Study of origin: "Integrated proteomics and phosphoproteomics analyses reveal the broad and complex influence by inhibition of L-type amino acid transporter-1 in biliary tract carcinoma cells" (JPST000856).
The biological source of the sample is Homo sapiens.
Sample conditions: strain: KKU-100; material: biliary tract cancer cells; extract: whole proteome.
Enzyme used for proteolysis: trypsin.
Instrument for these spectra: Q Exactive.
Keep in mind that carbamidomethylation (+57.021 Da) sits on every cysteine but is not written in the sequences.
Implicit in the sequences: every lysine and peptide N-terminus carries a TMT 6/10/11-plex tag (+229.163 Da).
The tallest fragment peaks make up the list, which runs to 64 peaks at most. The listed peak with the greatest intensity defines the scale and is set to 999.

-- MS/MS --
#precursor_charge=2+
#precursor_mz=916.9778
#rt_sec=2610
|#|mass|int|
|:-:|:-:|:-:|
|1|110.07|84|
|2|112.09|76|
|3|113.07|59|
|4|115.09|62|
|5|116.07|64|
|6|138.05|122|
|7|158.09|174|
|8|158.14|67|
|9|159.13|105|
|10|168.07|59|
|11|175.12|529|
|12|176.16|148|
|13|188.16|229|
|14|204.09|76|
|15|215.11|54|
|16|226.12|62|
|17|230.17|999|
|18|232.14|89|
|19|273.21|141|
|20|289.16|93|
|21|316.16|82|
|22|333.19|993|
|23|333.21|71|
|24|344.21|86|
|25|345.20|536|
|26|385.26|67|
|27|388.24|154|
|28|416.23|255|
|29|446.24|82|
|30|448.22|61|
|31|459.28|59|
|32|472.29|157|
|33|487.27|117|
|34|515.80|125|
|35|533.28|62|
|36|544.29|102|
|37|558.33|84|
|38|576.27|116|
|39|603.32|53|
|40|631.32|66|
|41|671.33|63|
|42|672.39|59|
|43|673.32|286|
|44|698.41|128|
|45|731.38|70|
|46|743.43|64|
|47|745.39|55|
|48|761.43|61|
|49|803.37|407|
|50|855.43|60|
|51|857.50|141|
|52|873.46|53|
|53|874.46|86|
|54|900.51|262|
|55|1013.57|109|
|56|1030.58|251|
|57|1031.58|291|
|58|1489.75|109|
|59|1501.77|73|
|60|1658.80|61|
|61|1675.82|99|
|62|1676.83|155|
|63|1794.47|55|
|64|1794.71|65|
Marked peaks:
  112.09 immonium R-17
  158.09 y1-17
  175.12 y1
  215.11 y2-17
  226.12 int. PGA
  230.17 tag ion
  232.14 y2
  316.16 y3-17
  333.19 y3
  345.20 b1
  388.24 a2
  416.23 b2
  448.22 y4
  459.28 a3
  487.27 b3
  515.80 y8(2+)
  544.29 b4
  576.27 y6
  631.32 b5
  673.32 y7
  803.37 b7
  1013.57 y8-17
  1030.58 y8
  1031.58 y8 M+1
Sequence: DAAGSGDKPGADTGR
Reliability: very strong, 99%
Modified residues: only the fixed ones
Elemental formula: C69[13C]8H127N21[15N]2O28
Monoisotopic mass: 1831.9430 Da
Explained intensity: 62%
Bonds covered: 12 of 14
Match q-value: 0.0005
Residues whose order the peaks leave open: G6-D7, G10-A11